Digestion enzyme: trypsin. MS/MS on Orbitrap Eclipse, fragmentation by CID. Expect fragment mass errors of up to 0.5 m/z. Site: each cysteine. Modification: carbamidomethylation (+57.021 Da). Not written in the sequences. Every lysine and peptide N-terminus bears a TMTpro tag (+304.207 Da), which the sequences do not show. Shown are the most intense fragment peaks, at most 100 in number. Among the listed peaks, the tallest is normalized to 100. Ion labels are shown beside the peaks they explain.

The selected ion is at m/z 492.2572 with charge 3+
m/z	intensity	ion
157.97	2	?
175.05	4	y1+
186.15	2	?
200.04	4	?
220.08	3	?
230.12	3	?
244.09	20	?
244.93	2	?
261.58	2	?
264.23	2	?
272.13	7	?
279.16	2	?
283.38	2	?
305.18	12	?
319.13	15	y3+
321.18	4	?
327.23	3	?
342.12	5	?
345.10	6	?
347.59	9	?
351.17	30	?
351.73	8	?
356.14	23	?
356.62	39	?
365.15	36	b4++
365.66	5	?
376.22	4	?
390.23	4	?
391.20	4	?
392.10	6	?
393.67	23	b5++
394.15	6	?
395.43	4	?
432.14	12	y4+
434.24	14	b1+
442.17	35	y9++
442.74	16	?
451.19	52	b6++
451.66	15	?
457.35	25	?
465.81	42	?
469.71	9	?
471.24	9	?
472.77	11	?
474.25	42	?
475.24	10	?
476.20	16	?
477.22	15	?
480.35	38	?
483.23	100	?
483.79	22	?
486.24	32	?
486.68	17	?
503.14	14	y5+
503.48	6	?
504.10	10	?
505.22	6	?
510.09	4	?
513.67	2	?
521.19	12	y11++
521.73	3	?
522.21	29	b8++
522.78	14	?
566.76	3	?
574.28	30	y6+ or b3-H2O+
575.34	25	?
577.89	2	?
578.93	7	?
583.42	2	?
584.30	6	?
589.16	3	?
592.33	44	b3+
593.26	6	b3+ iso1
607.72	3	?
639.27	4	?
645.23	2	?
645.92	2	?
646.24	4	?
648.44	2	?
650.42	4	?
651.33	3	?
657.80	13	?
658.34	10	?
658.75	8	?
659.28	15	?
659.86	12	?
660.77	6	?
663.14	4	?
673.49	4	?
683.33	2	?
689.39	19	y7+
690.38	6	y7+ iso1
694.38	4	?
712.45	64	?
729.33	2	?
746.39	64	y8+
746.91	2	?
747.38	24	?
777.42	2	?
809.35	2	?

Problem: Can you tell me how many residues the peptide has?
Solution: A total of 12 residues.

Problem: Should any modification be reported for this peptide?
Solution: No modification to report.

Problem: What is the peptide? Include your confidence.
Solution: EASHGDAALGSR [high]